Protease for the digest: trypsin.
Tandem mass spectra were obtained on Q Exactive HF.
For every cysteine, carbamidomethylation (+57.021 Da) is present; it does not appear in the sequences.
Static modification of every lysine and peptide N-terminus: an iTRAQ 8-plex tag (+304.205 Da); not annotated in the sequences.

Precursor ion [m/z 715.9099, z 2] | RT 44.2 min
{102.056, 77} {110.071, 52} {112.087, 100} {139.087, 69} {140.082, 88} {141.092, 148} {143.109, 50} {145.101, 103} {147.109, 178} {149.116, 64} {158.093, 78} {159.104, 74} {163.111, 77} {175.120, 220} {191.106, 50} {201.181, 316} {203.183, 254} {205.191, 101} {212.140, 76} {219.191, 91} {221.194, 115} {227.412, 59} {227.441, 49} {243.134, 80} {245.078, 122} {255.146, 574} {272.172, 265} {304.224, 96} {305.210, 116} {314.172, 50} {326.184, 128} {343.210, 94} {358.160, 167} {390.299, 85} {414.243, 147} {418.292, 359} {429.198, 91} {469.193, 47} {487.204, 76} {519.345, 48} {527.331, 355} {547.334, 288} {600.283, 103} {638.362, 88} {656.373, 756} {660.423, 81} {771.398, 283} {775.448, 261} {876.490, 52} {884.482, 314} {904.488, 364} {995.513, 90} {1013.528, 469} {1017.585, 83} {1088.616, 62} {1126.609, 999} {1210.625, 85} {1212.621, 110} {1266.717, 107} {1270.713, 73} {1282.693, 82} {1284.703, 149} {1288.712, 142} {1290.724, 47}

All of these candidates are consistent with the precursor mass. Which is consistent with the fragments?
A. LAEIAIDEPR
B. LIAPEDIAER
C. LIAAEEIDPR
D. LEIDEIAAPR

D
The b and y ions that match come to 4 for A, 3 for B, 4 for C and 16 for D.

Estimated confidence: confident, 99%
Annotated peaks: y6 (656.373), y2-NH3 (255.146), y9 (1013.528), b5 (904.488), b1 (418.292), y5 (527.331), y8 (884.482), b2 (547.334), y7 (771.398), y2 (272.172), b4 (775.448), y1 (175.120), int(EID) (358.160), y4 (414.243), y3-NH3 (326.184), int(DE) (245.078), imm. R-NH3 (112.087), y3 (343.210), int(DEIA) (429.198), y9-H2O (995.513), y6-H2O (638.362), a1 (390.299), b6 (1017.585), b3 (660.423), int(EI) (243.134), y1-NH3 (158.093), imm. E (102.056), int(EIDE) (487.204), b7 (1088.616), int(EIA) (314.172), a2 (519.345)